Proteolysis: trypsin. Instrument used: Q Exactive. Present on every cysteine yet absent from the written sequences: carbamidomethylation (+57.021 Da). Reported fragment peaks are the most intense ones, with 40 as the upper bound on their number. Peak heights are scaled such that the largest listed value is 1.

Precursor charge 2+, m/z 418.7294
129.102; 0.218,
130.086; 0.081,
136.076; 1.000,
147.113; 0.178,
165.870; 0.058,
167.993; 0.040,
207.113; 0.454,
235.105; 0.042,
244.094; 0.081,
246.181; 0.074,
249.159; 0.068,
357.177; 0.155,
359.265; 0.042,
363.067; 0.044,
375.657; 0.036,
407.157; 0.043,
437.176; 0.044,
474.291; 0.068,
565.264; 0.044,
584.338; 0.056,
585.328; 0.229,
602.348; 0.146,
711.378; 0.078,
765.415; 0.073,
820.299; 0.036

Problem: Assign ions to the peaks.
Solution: 147.113 -> y1 | 246.181 -> y2 | 359.265 -> y3 | 474.291 -> y4 | 602.348 -> y5 | 765.415 -> y6 | 235.105 -> b2 | 129.102 -> y1-18 | 130.086 -> y1-17 | 584.338 -> y5-18 | 585.328 -> y5-17 | 207.113 -> a2 | 244.094 -> int(QD) | 357.177 -> int(QDI) | 407.157 -> int(YQD) | 136.076 -> immonium Y

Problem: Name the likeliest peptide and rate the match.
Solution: AYQDIVK
Conf.: 0.99
Next best: n/a